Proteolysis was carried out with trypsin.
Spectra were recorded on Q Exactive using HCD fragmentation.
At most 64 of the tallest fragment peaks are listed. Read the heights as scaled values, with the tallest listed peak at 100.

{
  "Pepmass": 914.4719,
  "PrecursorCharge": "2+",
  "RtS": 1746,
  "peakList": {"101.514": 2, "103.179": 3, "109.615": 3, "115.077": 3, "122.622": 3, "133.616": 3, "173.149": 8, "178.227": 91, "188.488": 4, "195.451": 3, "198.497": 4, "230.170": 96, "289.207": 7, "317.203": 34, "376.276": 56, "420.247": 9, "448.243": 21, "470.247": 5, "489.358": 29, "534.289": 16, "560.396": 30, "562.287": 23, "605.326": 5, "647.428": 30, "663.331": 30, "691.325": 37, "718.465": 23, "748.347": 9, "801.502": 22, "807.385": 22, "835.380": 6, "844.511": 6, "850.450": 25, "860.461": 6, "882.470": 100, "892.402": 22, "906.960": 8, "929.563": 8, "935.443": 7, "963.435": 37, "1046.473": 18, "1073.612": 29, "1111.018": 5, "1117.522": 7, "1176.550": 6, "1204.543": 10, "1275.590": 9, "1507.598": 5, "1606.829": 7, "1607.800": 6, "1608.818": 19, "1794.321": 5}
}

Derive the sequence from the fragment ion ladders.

For precursor m/z 914.4719 and charge 2+: neutral mass 1826.929 Da.

The y series goes from the C-terminus, and its starting value is water plus a proton (19.018):
y1 376.276: +357.258 = K(+229.16)
y2 489.358: +113.082 = L/I
y3 560.396: +71.038 = A
y4 647.428: +87.032 = S
y5 718.465: +71.037 = A
What is left from the last y ion to MH+: 1109.47 = a gap, left open

The b ladder begins at 1.007 (a proton) and is read from the N-terminus:
b1 317.203: +316.196 = S with the terminal +229.16
b2 448.243: +131.040 = M
b3 562.287: +114.044 = N
b4 691.325: +129.038 = E
b5 748.347: +57.022 = G
b6 835.380: +87.033 = S
b7 892.402: +57.022 = G
b8 963.435: +71.033 = A

The complement of y 718.465 lies 147.04 from b 963.435: M(+15.99)

This spectrum was matched to (+229.16)-SMNEGSGAM(+15.99)ASALK(+229.16), which has a computed mass of 1826.927 Da. The ladders do not distinguish L from I.

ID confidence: near certain, 99%
Peak assignments: 376.276 (y1), 489.358 (y2), 560.396 (y3), 647.428 (y4), 718.465 (y5), 317.203 (b1), 448.243 (b2), 562.287 (b3), 691.325 (b4), 748.347 (b5), 835.380 (b6), 892.402 (b7), 963.435 (b8), 801.502 (y6-CH4SO), 929.563 (y8-CH4SO), 1073.612 (y10-CH4SO), 1046.473 (b9-CH4SO), 1204.543 (b11-CH4SO), 1275.590 (b12-CH4SO), 289.207 (a1), 420.247 (a2), 534.289 (a3), 663.331 (a4), 807.385 (a6), 935.443 (a8), 882.470 (precursor-CH4SO++), 230.170 (intact tag)